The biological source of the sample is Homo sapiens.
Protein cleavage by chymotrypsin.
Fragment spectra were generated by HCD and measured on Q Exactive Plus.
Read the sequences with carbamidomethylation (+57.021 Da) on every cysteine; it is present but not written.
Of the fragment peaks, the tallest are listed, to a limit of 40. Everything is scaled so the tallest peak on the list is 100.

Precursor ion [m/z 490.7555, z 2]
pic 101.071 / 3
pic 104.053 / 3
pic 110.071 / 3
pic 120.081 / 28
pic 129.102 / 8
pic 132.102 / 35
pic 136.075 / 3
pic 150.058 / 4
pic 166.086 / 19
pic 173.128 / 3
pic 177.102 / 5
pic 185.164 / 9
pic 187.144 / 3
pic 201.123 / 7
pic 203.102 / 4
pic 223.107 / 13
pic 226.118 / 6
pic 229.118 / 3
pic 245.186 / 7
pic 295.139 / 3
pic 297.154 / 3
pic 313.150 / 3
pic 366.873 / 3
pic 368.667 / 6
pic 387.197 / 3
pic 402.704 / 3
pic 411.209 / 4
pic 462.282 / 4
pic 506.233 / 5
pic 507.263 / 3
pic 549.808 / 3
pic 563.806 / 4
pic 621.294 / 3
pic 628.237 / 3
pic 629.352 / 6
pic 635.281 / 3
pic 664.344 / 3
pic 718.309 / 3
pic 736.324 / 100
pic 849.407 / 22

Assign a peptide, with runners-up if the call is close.
TERSFDLL [very high, 99%]

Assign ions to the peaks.
120.081 Imm-F, 132.102 y1, 201.123 internal DL-28, 203.102 a2, 229.118 internal DL, 245.186 y2, 368.667 b6(2+), 387.197 b3, 506.233 internal RSFD, 621.294 b5, 718.309 b6-18, 736.324 b6, 849.407 b7

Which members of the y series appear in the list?
y1 and y2.

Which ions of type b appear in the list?
b3, b5, b6 and b7.

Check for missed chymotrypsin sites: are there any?
2 missed: after F5 and L7.